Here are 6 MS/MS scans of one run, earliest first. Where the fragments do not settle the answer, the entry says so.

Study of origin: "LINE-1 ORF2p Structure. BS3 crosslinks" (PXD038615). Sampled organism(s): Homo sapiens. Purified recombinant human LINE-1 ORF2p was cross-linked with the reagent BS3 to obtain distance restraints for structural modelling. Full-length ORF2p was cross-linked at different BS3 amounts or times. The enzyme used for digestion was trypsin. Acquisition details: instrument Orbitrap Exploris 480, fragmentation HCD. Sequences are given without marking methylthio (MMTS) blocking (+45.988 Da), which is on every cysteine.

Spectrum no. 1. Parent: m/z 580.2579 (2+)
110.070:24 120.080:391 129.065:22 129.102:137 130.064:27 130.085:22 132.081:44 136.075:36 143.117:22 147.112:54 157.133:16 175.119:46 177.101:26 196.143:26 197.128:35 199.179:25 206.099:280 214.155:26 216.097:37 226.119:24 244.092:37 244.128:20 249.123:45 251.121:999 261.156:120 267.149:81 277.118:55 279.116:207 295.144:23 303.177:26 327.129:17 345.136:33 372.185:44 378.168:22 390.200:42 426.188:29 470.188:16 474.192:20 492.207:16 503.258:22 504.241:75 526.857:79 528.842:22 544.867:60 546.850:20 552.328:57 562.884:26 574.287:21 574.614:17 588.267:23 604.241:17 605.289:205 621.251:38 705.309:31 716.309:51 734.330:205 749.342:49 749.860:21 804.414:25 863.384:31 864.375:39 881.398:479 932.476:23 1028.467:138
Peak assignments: 251.12 a2; 881.40 y7; 120.08 F immonium; 279.12 b2; 605.29 y5; 734.33 y6; 1028.47 y8; 129.10 y1-H2O; 261.16 y2; 267.15 int FF-CO; 504.24 y4; 277.12 int FE; 147.11 y1; 249.12 int FE-CO; 372.19 y3-H2O; 390.20 y3; 864.38 y7-NH3; 244.09 int NE; 216.10 int TN; 863.38 y7-H2O; 426.19 b3; 295.14 int FF; 588.27 y5-NH3; 130.09 y1-NH3; 378.17 int FET; 244.13 y2-NH3; 492.21 int FETN
Matches: {"MFFETNENK": "secure, 99%"}
PTMs: none

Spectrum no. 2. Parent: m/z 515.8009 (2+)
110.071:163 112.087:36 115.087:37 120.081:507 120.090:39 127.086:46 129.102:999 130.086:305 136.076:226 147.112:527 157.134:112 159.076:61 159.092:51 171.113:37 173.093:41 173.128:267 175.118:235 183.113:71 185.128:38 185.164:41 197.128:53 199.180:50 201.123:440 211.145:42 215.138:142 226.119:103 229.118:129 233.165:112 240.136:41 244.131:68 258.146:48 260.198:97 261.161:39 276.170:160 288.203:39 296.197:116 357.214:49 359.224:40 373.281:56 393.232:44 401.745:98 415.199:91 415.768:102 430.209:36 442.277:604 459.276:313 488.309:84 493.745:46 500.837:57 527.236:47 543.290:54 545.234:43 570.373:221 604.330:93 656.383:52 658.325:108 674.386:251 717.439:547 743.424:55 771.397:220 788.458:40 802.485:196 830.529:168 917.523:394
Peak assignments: 129.10 y1-H2O; 147.11 y1; 201.12 a2; 917.52 y7; 130.09 y1-NH3; 674.39 y5; 771.40 b6; 802.49 y6; 229.12 b2; 658.33 b5; 401.75 y6(2+); 260.20 y2; 415.20 int WDL; 488.31 y4; 373.28 y3; 543.29 b4; 656.38 y5-H2O; 159.09 W immonium; 357.21 b3; 393.23 y6-NH3(2+); 545.23 int DKWD; 430.21 int DKW
Matches: {"IDKWDLIK": "secure, 99%"}
PTMs: none

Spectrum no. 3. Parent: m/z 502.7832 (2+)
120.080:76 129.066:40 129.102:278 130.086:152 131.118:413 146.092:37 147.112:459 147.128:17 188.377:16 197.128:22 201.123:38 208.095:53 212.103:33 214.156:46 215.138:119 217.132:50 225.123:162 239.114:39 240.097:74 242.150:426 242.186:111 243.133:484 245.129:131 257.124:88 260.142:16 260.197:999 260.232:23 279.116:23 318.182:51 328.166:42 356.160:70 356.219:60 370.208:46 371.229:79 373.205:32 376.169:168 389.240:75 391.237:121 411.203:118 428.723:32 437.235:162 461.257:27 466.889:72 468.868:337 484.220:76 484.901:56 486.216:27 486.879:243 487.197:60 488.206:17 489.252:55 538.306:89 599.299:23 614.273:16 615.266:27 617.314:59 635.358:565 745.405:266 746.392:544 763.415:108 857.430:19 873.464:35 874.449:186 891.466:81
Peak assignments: 260.20 y2; 635.36 y5; 746.39 y6-NH3; 147.11 y1; 242.15 b2; 129.10 y1-H2O; 874.45 y7-NH3; 376.17 int PFM; 225.12 b2-NH3; 130.09 y1-NH3; 245.13 int PF; 391.24 y3; 242.19 y2-H2O; 763.42 y6; 538.31 y4; 257.12 int QQ; 120.08 F immonium; 489.25 int PFML; 318.18 y5(2+); 217.13 int PF-CO; 370.21 b3; 214.16 a2; 279.12 int FM
Matches: {"IQQPFMLK": "secure, 99%"}
PTMs: none

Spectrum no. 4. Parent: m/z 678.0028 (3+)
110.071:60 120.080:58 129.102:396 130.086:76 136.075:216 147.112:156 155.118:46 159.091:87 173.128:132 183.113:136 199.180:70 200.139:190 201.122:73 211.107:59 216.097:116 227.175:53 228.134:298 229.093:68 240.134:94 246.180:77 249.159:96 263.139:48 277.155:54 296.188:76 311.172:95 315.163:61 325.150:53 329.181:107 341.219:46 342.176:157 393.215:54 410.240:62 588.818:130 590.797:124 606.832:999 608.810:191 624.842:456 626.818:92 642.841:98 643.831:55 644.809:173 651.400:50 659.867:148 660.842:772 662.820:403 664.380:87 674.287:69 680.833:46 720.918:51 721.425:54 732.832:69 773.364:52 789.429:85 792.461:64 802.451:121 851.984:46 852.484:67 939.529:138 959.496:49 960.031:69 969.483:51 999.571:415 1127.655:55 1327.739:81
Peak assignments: 129.10 y1-H2O; 228.13 b2; 136.08 Y immonium; 200.14 a2; 342.18 b3; 147.11 y1; 159.09 W immonium; 130.09 y1-NH3; 732.83 y11(2+); 674.29 y5; 110.07 H immonium; 211.11 b2-NH3; 325.15 b3-NH3; 773.36 y6
Matches: {"LNNLLLNDYWVHNEM[Oxidation]K": "probable, 90%"}
PTMs: oxidation on M15
Likely co-fragmented peptide: LSQVYIAEKPLSIDDIVK, 3+, precursor 677.72. Ions: 201.12 b2; 246.18 y2; 329.18 b3; 789.43 y7; 999.57 y9; 1327.74 y12

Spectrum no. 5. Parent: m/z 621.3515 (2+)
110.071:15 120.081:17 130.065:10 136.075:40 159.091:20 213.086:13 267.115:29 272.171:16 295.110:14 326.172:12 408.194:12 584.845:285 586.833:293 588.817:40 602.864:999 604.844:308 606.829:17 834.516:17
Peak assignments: 267.12 a2; 120.08 F immonium; 834.52 y8; 295.11 b2; 408.19 b3
Matches: {"M[Oxidation]FIAALFTIAK": "uncertain, 60%"}

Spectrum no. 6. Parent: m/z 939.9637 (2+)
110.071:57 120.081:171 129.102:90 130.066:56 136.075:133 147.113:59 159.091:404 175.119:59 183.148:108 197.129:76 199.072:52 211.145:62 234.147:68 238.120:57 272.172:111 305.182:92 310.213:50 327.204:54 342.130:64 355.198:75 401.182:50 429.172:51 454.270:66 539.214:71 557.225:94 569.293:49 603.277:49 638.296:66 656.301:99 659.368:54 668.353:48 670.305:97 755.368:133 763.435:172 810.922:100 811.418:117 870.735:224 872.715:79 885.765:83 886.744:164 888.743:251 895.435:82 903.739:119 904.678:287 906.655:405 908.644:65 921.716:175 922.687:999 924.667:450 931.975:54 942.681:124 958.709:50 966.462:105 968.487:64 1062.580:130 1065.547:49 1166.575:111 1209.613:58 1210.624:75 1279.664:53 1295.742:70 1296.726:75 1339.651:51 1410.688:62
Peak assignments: 763.44 y7; 120.08 F immonium; 1062.58 y10; 670.31 b6; 557.23 b5; 305.18 y3; 129.10 y1-H2O; 1210.62 y11 isotope; 539.21 b5-H2O; 234.15 y2; 342.13 b3; 147.11 y1; 1209.61 y11
Matches: {"[Gln->pyro-Glu]-QTESQIM[Oxidation]GELPFTIASK": "probable, 90%"}
PTMs: cyclisation to pyroglutamate on the N-terminus and oxidation on M7